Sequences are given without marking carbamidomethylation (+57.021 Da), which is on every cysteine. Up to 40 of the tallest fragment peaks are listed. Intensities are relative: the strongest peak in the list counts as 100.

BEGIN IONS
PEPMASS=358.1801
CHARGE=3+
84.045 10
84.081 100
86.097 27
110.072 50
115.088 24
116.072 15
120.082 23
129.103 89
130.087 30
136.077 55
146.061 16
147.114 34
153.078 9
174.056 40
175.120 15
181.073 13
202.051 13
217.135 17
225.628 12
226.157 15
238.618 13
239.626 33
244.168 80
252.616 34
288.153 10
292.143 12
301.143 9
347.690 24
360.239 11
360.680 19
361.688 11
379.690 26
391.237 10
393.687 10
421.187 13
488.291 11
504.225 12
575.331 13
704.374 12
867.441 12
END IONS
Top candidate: unassigned
Precursor neutral mass: 1071.518 Da

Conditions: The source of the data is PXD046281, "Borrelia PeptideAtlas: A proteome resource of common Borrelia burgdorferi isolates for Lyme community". The sample originates from Borreliella burgdorferi. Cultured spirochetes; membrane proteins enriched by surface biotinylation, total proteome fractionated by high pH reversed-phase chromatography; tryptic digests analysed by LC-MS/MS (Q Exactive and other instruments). Conditions of this sample: run type: fraction series; strain: B31-5A4; extract: total proteome, high pH reversed-phase fractionation; fraction: fraction 2.